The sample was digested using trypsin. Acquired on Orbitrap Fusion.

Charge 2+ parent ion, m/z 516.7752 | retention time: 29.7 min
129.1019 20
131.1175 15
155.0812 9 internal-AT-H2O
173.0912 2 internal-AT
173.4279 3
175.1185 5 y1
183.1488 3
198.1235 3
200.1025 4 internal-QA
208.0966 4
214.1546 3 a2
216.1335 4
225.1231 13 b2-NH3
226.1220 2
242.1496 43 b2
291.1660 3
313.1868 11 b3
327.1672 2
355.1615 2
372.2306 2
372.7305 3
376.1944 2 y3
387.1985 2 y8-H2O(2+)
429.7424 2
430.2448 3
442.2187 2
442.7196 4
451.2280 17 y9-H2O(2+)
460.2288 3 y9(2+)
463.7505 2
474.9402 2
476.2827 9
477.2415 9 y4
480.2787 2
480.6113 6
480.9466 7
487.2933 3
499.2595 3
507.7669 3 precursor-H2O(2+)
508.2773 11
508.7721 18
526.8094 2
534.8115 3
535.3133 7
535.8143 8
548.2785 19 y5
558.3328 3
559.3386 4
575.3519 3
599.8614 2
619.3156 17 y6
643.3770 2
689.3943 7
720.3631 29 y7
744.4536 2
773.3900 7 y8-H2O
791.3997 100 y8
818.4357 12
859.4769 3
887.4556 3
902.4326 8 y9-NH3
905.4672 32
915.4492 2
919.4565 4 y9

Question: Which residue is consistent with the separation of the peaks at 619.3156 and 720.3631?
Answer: The residue mass of threonine (T) is 101.0477, which matches the gap of 101.0475.

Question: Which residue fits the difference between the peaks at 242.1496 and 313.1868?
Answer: The gap equals 71.0372 and corresponds to alanine (A), which has a residue mass of 71.0371.

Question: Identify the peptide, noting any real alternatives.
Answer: {"IQATAATNSR": "confident, 99%"}

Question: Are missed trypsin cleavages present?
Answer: No missed cleavages.

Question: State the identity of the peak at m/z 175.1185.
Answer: Assignment for m/z 175.1185: y1, i.e. the last residue (R), charge 1+.

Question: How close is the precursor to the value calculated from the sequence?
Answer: A theoretical m/z of 516.7753 puts the error at -0.1 ppm.